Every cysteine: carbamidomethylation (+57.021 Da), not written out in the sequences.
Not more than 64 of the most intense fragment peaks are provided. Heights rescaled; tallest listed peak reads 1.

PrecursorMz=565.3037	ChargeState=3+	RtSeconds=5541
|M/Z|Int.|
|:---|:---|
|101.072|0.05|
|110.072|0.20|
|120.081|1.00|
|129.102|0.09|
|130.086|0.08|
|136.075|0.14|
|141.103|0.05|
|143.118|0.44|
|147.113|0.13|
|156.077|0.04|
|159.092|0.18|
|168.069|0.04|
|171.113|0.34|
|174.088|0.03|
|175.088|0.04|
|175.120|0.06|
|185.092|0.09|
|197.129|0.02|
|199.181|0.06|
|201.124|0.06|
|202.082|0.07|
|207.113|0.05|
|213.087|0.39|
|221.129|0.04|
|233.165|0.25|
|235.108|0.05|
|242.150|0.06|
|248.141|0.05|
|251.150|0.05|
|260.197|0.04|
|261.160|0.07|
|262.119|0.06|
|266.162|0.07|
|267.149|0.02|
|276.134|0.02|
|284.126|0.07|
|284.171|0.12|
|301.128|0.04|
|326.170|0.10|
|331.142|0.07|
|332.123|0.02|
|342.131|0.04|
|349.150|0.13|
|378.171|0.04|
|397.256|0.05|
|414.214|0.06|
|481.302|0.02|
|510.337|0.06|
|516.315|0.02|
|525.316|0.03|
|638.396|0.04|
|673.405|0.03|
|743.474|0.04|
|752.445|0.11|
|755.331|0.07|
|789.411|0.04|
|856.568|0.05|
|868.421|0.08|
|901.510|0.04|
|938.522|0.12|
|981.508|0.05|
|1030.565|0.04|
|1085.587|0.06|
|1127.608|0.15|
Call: LFNSFFWNIQIHK - good
Modifications: none
Formula: C84H116N20O18
Mass error: +6.9 ppm
Bond coverage: 9 of 12
Taxon: Homo sapiens
Precursor neutral mass: 1692.889 Da
Stretches of unproven order: L1-F2, N3-F5
Fragment annotation: 101.072 immonium Q | 110.072 immonium H | 120.081 immonium F | 129.102 y1-H2O | 130.086 y1-NH3 | 147.113 y1 | 159.092 immonium W | 233.165 a2 | 261.160 b2 | 266.162 y2-H2O | 267.149 y2-NH3 | 284.171 y2 | 331.142 int FNS-H2O | 349.150 int FNS | 397.256 y3 | 414.214 int WNI | 525.316 y4 | 638.396 y5 | 752.445 y6 | 938.522 y7 | 1085.587 y8

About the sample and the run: Derived from Homo sapiens. Experimental condition: material: liver tissue; method: LC-MS/MS, Q Exactive HF. The sample was digested using trypsin. Fragment ions were generated by HCD.